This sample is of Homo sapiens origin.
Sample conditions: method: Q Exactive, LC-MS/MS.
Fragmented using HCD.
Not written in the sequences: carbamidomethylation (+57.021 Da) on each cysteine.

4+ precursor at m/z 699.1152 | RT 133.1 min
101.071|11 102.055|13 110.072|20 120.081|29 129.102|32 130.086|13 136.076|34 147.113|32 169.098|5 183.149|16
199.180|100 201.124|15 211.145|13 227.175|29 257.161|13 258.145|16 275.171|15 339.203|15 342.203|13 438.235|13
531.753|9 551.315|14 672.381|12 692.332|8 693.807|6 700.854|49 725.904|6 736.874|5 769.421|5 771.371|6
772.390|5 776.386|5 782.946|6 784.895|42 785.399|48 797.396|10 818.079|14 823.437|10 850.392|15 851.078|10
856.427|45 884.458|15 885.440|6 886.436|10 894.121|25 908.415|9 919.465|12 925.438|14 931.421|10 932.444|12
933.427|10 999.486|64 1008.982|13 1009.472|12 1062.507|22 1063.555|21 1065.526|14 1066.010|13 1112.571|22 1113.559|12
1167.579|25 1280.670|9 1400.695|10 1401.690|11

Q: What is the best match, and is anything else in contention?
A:
1. ILDINRLGQSDPAPLQHQMDIYQK, 99%

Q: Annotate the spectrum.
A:
* 147.113 = y1 +K
* 275.171 = y2 +Q
* 438.235 = y3 +Y
* 551.315 = y4 +I
* 797.396 = y6 +MD
* 925.438 = y7 +Q
* 1062.507 = y8 +H
* 531.753 = y8^2
* 1400.695 = y11 +PLQ
* 700.854 = y11^2
* 784.895 = y13^2 +PA
* 818.079 = y21^3
* 856.427 = y22^3 +D
* 894.121 = y23^3 +L
* 227.175 = b2 +IL
* 342.203 = b3 +D
* 129.102 = y1-H2O
* 130.086 = y1-NH3
* 257.161 = y2-H2O
* 258.145 = y2-NH3
* 908.415 = y7-NH3
* 692.332 = y11-NH3^2
* 776.386 = y13-NH3^2
* 1113.559 = b20-NH3^2
* 199.180 = a2
* 169.098 = int. PA
* 183.149 = int. PL-CO
* 211.145 = int. PL
* 339.203 = int. PLQ
* 101.071 = Imm-Q
* 110.072 = Imm-H
* 136.076 = Imm-Y
* 785.399 = y13^2 13C
* 1401.690 = y11 13C

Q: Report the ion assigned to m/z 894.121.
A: The identity of the m/z 894.121 peak is y23^3: the last 23 residues (LDINRLGQSDPAPLQHQMDIYQK), charge 3+.

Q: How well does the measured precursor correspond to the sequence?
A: Theoretical m/z = 699.1143, thus error = +1.3 ppm.

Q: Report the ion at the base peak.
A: The ion a2 gives the peak at m/z 199.180; it corresponds to the first 2 residues (IL), charge 1+, minus CO.